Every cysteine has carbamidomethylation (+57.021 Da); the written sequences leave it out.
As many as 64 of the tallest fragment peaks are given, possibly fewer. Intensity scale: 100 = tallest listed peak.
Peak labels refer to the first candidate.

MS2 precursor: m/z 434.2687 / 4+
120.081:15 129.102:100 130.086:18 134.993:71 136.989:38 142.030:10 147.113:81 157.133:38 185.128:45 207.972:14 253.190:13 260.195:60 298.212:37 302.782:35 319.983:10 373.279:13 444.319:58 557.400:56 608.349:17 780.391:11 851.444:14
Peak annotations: 147.113 [y1 +K], 260.195 [y2 +L], 373.279 [y3 +L], 444.319 [y4 +A], 557.400 [y5 +L], 608.349 [b6], 129.102 [y1-H2O], 130.086 [y1-NH3], 157.133 [internal AL-CO], 185.128 [internal AL], 298.212 [internal LAL]
Interpretation: KALTGHLEEVVLALLK [0.90]
Modifications: none
Molecular formula: C80H140N20O22
Error: +0.3 ppm
Bonds covered: 6 of 15
Organism: Homo sapiens
Order taken from the database: K1-H6, L7-V11

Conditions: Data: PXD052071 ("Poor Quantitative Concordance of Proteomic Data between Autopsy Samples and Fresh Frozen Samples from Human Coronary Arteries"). Sample organism: Homo sapiens. Experimental condition: material: left anterior descending coronary artery, distal segment. Enzyme: trypsin. MS instrument: Q Exactive HF | fragmentation: HCD.